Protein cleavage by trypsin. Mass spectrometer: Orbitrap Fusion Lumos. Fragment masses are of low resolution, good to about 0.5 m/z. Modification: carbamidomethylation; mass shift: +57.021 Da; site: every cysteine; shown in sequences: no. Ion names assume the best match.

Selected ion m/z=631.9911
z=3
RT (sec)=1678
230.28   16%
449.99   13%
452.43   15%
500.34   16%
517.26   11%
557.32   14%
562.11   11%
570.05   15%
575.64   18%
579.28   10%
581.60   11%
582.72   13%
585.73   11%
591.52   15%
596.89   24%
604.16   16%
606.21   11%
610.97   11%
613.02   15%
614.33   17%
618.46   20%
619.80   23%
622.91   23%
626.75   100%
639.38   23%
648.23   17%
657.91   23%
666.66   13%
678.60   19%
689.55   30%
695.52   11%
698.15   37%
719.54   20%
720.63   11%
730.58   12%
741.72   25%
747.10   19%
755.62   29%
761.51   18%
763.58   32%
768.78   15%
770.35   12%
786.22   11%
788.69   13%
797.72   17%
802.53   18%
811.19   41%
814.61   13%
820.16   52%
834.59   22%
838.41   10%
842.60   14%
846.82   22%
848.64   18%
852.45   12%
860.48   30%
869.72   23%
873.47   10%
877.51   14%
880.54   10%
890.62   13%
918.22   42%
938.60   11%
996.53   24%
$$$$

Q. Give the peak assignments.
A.
ion	m/z
y5	618.46
y6	689.55
y7	852.45
y9	996.53
y12^2	698.15
y13^2	755.62
y14^2	820.16
y15^2	869.72
b4	500.34
b7^2	449.99
b12^2	695.52
b14^2	811.19
b15^2	860.48
b7-H2O	880.54

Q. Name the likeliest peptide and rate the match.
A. RVEDRLEGSYAICAVR, probability 99%

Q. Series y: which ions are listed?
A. y5, y6, y7, y9, y12, y13, y14 and y15.

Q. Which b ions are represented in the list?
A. b4, b7, b12, b14 and b15.

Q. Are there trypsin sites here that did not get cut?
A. Yes, 2: after R1 and R5.

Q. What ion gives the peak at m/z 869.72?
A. That peak, m/z 869.72, is y15^2: the last 15 residues (VEDRLEGSYAICAVR), charge 2+.